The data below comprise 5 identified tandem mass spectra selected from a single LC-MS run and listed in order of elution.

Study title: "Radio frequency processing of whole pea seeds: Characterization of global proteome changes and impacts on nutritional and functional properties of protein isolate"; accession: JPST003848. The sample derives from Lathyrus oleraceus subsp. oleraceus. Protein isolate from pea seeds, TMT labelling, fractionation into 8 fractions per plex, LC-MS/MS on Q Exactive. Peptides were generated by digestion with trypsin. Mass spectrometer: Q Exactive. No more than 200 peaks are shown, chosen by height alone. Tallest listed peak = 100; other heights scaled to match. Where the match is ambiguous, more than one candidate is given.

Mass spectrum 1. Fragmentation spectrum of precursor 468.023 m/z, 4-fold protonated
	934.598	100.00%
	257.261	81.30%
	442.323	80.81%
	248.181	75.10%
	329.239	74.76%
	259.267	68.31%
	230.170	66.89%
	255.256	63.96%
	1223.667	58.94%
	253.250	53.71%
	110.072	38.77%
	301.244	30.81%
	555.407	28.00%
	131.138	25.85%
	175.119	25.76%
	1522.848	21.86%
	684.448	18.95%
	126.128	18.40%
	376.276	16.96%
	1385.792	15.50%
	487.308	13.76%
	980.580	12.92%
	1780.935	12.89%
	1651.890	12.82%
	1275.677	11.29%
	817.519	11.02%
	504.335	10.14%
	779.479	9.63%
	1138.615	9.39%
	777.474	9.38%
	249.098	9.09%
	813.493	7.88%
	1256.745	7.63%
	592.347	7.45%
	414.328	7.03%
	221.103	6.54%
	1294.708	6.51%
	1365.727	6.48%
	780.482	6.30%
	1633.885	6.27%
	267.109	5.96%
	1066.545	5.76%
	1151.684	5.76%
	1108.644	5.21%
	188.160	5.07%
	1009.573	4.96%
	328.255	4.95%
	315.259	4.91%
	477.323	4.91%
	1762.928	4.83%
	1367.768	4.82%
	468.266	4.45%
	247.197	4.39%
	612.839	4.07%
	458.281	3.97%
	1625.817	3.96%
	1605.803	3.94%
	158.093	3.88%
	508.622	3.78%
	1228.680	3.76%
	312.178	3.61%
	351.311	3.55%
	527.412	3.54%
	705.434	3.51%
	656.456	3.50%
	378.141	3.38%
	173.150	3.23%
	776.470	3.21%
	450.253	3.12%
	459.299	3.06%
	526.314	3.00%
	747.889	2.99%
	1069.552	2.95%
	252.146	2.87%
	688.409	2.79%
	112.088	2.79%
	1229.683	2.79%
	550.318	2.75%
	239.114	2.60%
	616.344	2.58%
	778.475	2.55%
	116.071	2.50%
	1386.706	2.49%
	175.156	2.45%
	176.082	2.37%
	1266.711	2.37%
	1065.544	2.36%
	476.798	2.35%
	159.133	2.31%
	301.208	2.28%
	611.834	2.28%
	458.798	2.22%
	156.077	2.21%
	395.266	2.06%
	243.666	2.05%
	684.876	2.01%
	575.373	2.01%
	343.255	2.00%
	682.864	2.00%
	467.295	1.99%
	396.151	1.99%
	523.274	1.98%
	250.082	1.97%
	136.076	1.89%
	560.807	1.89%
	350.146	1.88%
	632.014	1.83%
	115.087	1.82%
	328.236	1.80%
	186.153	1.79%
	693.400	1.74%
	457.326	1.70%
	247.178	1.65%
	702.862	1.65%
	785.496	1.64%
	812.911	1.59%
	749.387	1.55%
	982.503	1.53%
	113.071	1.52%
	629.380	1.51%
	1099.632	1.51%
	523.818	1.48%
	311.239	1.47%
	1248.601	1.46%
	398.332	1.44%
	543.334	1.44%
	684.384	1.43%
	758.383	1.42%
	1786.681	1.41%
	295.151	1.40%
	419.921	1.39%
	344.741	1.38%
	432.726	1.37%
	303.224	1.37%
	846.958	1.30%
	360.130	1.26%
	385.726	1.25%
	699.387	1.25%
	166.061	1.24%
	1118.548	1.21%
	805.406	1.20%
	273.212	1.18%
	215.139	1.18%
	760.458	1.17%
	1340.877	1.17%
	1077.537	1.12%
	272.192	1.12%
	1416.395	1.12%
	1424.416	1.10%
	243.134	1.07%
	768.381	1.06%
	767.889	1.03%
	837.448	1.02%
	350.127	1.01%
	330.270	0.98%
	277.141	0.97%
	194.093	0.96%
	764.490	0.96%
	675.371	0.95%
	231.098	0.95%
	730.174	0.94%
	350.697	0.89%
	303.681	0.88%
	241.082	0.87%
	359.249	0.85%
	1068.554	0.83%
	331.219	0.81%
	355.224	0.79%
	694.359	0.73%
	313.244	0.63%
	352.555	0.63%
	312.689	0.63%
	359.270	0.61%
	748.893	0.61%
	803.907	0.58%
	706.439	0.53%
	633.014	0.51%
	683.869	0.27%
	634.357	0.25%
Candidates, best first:
#1 (tmt)-TK(tmt)EYAGDAAQK(tmt) (fairly high, 90%)
Organism: Pisum sativum
Assignments: 126.128 = reporter ion | 131.138 = reporter ion | 136.076 = Imm-Y | 230.170 = cleaved tag | 303.224 = a1+ | 331.219 = b1+ | 344.741 = b2++ | 359.249 = y1-NH3+ | 376.276 = y1+ | 487.308 = y2-NH3+ | 504.335 = y2+ | 526.314 = b5++ | 575.373 = y3+ | 629.380 = y4-NH3+ | 817.519 = b3+ | 980.580 = b4+ | 1108.644 = b6+ | 1223.667 = b7+ | 1266.711 = a8+ | 1294.708 = b8+

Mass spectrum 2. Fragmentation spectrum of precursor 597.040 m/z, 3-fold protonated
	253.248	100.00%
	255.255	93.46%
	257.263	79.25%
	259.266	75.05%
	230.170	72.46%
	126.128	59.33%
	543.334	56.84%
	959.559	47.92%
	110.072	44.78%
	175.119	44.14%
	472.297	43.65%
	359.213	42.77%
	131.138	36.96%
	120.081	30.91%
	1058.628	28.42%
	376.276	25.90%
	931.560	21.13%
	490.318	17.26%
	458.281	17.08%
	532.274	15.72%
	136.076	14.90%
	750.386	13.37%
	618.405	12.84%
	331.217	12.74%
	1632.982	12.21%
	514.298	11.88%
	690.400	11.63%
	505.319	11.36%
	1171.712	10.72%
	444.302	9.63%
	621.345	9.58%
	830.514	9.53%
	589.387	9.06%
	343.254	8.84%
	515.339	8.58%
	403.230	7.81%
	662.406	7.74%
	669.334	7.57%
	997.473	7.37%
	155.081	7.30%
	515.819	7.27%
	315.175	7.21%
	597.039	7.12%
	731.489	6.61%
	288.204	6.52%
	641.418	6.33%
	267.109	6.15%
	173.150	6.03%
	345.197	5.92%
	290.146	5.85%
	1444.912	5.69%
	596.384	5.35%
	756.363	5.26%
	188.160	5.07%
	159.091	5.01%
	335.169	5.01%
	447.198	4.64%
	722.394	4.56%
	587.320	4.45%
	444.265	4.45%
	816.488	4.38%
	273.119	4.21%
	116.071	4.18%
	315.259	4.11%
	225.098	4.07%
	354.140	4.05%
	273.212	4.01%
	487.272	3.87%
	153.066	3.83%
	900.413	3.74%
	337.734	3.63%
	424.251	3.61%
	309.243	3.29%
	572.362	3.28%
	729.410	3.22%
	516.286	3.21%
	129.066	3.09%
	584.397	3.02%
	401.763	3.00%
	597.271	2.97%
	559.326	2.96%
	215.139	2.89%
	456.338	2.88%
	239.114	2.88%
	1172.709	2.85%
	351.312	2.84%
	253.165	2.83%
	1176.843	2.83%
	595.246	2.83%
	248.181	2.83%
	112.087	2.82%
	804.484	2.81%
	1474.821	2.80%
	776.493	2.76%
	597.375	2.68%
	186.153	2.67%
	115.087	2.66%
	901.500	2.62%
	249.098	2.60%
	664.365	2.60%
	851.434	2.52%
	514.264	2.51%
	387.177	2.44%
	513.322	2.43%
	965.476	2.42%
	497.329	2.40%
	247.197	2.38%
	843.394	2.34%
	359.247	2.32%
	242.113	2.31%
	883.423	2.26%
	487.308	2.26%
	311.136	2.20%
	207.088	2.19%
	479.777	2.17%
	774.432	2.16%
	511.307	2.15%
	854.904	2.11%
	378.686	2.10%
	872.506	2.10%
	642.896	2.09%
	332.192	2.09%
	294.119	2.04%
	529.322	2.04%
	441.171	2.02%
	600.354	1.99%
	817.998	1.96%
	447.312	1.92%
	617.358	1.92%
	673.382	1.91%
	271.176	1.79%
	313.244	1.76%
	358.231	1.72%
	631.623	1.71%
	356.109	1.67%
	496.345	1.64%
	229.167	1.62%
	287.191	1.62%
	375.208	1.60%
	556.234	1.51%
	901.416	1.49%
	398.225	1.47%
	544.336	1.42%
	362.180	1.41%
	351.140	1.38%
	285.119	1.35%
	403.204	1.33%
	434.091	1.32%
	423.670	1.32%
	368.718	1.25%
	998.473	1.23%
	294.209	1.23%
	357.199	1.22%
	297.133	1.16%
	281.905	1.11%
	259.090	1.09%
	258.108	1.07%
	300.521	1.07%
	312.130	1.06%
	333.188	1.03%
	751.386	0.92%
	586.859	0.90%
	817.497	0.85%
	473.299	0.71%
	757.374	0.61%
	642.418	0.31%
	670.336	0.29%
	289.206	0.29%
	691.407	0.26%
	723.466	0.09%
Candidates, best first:
#1 (tmt)-DK(tmt)QEVIIEK(tmt) (fairly high, 90%)
Organism: Pisum sativum
Assignments: 126.128 = reporter ion | 131.138 = reporter ion | 230.170 = cleaved tag | 253.165 = y2++ | 345.197 = b1+ | 359.247 = y1-NH3+ | 376.276 = y1+ | 487.308 = y2-H2O+ | 505.319 = y2+ | 597.039 = precursor+++ | 597.375 = precursor+++ iso1 | 618.405 = y3+ | 642.896 = b7++ | 731.489 = y4+ | 830.514 = b3+ | 931.560 = a4+ | 959.559 = b4+ | 1058.628 = b5+ | 1171.712 = b6+ | 1172.709 = b6+ iso1 | 1444.912 = y8+

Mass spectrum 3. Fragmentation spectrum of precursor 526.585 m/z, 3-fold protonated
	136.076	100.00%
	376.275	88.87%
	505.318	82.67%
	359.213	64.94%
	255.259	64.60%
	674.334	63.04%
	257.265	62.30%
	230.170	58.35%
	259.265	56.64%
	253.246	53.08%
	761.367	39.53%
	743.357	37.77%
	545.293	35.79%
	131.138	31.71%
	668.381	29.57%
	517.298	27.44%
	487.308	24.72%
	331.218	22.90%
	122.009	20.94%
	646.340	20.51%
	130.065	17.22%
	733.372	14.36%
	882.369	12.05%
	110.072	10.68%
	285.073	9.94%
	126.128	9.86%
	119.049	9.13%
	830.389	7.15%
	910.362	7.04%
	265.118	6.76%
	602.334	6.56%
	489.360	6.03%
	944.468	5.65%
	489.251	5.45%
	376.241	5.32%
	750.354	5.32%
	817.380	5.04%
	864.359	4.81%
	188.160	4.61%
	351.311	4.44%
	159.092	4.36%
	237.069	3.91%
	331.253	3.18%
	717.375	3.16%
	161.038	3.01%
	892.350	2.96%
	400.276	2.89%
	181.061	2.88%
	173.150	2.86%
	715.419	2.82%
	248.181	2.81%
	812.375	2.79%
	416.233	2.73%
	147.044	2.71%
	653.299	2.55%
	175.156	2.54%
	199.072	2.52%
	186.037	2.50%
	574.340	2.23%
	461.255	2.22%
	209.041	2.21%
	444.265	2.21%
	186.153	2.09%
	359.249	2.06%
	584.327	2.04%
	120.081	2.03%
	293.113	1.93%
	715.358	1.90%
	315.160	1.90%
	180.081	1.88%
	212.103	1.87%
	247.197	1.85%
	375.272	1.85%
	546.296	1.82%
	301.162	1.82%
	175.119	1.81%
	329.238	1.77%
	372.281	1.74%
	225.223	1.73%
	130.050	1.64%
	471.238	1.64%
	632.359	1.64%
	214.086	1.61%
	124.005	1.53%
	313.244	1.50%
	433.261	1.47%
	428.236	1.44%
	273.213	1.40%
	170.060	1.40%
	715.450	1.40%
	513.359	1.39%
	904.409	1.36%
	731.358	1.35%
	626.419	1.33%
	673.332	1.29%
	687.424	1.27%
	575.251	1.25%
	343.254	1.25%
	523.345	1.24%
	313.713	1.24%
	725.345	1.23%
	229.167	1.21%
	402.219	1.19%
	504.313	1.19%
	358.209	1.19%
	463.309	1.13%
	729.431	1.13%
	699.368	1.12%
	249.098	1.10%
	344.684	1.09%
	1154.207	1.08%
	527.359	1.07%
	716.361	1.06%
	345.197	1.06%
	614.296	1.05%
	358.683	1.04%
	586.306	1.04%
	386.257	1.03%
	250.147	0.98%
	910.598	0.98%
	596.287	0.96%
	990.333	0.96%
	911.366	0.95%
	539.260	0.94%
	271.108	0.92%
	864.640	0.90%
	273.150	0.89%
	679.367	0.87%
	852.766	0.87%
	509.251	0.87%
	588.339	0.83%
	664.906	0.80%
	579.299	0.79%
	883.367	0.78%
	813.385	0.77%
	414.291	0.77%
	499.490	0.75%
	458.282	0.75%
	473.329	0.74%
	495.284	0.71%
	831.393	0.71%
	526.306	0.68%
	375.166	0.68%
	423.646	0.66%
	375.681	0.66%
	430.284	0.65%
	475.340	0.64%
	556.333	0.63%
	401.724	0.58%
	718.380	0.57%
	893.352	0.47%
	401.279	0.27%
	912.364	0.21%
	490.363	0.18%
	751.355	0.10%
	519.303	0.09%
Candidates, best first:
#1 [+229.1629]-EWESC[+45.9877]YEK[+229.1629] (fairly high, 90%)
Assignments: 126.128 = reporter ion | 131.138 = reporter ion | 136.076 = Imm-Y | 159.092 = Imm-W | 230.170 = cleaved tag | 265.118 = internal YE-CO | 293.113 = internal YE | 331.218 = a1+ | 359.213 = b1+ | 359.249 = y1-NH3+ | 376.275 = y1+ | 487.308 = y2-H2O+ | 505.318 = y2+ | 517.298 = a2+ | 545.293 = b2+ | 546.296 = b2+ iso1 | 646.340 = a3+ | 668.381 = y3+ | 674.334 = b3+ | 733.372 = a4+ | 743.357 = b4-H2O+ | 761.367 = b4+ | 817.380 = y4+ | 882.369 = a5+ | 883.367 = a5+ iso1 | 892.350 = b5-H2O+ | 893.352 = b5-H2O+ iso1 | 904.409 = y5+ | 910.362 = b5+ | 911.366 = b5+ iso1 | 912.364 = b5+ iso2

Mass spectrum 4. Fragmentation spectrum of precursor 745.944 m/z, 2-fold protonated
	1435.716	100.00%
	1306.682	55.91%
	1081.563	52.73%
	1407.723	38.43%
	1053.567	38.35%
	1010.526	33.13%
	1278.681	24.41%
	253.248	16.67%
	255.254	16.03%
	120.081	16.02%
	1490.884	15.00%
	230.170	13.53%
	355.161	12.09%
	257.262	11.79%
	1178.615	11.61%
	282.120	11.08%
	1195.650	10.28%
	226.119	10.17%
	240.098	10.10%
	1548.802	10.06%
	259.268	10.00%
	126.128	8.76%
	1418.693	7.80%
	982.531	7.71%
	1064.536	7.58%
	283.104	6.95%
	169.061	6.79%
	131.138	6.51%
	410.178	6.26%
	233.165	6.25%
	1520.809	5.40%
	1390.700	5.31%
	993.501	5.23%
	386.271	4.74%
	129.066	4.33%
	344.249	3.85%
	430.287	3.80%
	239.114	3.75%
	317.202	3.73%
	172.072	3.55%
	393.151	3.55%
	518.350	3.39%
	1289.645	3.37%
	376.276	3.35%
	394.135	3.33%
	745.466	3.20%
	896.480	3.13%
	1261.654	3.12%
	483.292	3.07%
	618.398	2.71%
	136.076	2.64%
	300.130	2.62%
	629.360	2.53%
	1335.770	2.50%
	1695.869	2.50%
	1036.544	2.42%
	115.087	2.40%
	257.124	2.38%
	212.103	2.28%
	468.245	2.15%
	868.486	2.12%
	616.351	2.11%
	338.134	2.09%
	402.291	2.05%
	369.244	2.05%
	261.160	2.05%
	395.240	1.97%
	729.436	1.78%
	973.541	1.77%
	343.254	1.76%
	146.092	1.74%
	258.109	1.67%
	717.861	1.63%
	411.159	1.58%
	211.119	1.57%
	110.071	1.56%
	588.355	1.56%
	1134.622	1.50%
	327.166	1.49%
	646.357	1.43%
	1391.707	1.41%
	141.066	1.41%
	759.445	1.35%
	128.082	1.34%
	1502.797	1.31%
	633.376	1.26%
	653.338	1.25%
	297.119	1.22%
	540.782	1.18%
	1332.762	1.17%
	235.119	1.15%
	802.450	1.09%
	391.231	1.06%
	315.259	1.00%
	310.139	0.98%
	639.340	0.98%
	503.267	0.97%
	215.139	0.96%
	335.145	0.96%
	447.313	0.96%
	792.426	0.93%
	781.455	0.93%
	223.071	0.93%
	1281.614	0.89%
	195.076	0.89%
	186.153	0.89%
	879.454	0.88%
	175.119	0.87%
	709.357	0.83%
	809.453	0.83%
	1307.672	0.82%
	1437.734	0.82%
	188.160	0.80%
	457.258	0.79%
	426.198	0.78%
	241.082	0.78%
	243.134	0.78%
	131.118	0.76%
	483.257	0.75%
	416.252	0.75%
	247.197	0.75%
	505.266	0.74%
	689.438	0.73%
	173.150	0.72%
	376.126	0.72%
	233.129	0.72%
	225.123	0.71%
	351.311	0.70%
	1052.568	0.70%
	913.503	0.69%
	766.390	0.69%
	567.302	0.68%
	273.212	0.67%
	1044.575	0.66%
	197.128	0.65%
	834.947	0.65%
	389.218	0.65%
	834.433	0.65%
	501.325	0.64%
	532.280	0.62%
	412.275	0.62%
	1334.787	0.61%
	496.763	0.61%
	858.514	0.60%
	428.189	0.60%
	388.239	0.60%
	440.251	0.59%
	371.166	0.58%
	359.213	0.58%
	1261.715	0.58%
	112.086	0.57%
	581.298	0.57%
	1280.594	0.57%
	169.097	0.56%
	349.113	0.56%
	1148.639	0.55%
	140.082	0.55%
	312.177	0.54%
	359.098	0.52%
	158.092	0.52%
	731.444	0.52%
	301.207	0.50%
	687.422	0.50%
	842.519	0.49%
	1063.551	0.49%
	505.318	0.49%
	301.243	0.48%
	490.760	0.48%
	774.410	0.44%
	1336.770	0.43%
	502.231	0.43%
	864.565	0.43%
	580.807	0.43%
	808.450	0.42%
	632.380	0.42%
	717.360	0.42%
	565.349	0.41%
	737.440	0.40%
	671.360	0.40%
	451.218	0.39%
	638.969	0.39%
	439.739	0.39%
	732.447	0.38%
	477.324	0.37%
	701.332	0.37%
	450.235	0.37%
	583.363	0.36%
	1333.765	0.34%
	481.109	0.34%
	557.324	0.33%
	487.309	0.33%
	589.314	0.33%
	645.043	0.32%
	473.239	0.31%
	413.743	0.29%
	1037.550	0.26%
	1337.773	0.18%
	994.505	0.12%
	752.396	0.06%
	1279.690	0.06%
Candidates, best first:
#1 (tmt)-LSSELVDAAK(tmt) (fairly high, 90%)
Assignments: 126.128 = reporter ion | 131.138 = reporter ion | 230.170 = cleaved tag | 315.259 = a1+ | 343.254 = b1+ | 376.276 = y1+ | 402.291 = a2+ | 412.275 = b2-H2O+ | 430.287 = b2+ | 447.313 = y2+ | 501.325 = y3-NH3+ | 518.350 = y3+ | 616.351 = y4-NH3+ | 633.376 = y4+ | 646.357 = b4+ | 759.445 = b5+ | 858.514 = b6+ | 973.541 = b7+ | 1044.575 = b8+ | 1148.639 = y9+ | 1490.884 = precursor+

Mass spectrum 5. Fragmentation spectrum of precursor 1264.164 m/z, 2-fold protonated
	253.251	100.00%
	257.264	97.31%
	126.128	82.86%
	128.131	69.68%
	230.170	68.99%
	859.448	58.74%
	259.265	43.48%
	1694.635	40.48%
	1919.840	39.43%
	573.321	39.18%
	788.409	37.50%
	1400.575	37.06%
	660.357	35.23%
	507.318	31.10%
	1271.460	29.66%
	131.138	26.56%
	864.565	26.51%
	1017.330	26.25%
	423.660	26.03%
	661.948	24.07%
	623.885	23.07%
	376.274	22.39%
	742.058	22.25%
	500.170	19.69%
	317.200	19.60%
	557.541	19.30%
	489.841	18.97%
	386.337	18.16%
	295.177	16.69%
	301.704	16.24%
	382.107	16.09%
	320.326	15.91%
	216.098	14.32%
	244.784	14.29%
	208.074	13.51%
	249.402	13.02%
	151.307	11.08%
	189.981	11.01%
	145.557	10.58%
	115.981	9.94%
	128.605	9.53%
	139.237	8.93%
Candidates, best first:
#1 (tmt)-SQGASQAILYGVGLSEDDMK(tmt) (fairly high, 90%)
Organism: Pisum sativum
Assignments: 126.128 = reporter ion | 128.131 = reporter ion | 131.138 = reporter ion | 216.098 = internal GAS | 230.170 = cleaved tag | 317.200 = b1+ | 376.274 = y1+ | 507.318 = y2+ | 573.321 = b4+ | 660.357 = b5+ | 788.409 = b6+ | 859.448 = b7+